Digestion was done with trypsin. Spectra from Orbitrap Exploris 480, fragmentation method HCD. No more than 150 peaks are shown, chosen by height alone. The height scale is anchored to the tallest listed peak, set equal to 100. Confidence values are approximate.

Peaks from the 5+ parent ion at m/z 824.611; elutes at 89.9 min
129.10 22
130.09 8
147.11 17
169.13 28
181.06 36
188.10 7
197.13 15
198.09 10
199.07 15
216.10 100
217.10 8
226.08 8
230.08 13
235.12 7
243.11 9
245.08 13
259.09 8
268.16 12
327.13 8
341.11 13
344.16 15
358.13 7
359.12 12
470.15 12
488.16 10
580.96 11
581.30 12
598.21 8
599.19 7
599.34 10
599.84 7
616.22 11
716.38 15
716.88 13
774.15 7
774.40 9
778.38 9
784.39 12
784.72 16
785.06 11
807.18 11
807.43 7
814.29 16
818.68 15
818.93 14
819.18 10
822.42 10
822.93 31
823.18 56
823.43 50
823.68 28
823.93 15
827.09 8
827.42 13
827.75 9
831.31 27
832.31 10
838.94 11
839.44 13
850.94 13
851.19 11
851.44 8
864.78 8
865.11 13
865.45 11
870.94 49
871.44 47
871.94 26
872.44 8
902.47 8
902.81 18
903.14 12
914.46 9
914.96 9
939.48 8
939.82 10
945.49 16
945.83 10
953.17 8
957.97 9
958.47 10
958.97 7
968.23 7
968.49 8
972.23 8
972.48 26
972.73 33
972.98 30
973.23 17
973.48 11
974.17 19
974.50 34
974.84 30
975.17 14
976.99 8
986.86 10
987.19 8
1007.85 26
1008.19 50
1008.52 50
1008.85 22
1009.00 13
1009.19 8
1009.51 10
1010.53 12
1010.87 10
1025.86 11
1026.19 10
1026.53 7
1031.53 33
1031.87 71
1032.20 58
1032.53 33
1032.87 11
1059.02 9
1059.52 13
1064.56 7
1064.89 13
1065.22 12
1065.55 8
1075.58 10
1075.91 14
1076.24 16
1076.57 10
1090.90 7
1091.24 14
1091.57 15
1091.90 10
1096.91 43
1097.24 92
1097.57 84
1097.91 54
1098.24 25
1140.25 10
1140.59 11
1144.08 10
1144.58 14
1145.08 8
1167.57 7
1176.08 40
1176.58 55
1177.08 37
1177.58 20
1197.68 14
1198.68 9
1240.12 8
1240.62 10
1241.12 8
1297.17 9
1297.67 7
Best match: SQQNDEEPVATSQLLKPHTTSSPPDM[Oxidation]SPFFLRQYVK
Match probability: 99%
Modified residues: oxidation on M26; Elemental formula: C181H280N48O60S; Theoretical neutral mass: 4118.0055 Da; Share of listed intensity explained: 68%; Bonds covered: 19 of 35; Neutral mass: 4118.019 Da; Order taken from the database: S1-Q2, N4-E7, S12-Q13, P17-H18, P24-D25, M26-S27, P28-V35
Explained peaks:
ion	m/z
y1	147.11
y9	1197.68
y9++	599.34
y11++	716.38
y13++	822.42
y14++	870.94
y14+++	580.96
y15++	914.46
y16++	957.97
y18++	1059.02
y20++	1176.08
y20+++	784.39
y21++	1240.12
y21+++	827.09
y22+++	864.78
y23+++	902.47
y25+++	974.17
y26+++	1007.85
y27+++	1031.53
y28+++	1064.56
y29+++	1096.91
b2	216.10
b3	344.16
b7	831.31
y1-H2O	129.10
y1-NH3	130.09
y14-CH4SO++	838.94
y20-CH4SO++	1144.08
b2-H2O	198.09
b2-NH3	199.07
b3-NH3	327.13
b7-NH3	814.29
a2	188.10
internal PV-CO	169.13
internal PV	197.13
internal ND	230.08
internal PH	235.12
internal QN	243.11
internal DE	245.08
internal EE	259.09
internal PVA	268.16
internal NDE-H2O	341.11
internal QND	358.13
internal NDE	359.12
internal NDEE	488.16
b2 M+1	217.10
y14+++ M+1	581.30
y9++ M+1	599.84
y11++ M+1	716.88
y20+++ M+1	784.72
y20+++ M+2	785.06
y21+++ M+1	827.42
y21+++ M+2	827.75
b7 M+1	832.31
y14-CH4SO++ M+1	839.44
y22+++ M+1	865.11
y22+++ M+2	865.45
y14++ M+1	871.44
y14++ M+2	871.94
y14++ M+3	872.44
y23+++ M+1	902.81
y23+++ M+2	903.14
y15++ M+1	914.96
y16++ M+1	958.47
y16++ M+2	958.97
y25+++ M+1	974.50
y25+++ M+2	974.84
y25+++ M+3	975.17
y26+++ M+1	1008.19
y26+++ M+2	1008.52
y26+++ M+3	1008.85
y27+++ M+1	1031.87
y27+++ M+2	1032.20
y27+++ M+3	1032.53
y18++ M+1	1059.52
y28+++ M+1	1064.89
y28+++ M+2	1065.22
y28+++ M+3	1065.55
y29+++ M+1	1097.24
y29+++ M+2	1097.57
y29+++ M+3	1097.91
y20-CH4SO++ M+1	1144.58
y20-CH4SO++ M+2	1145.08
y20++ M+1	1176.58
y20++ M+2	1177.08
y20++ M+3	1177.58
y9 M+1	1198.68
y21++ M+1	1240.62
y21++ M+2	1241.12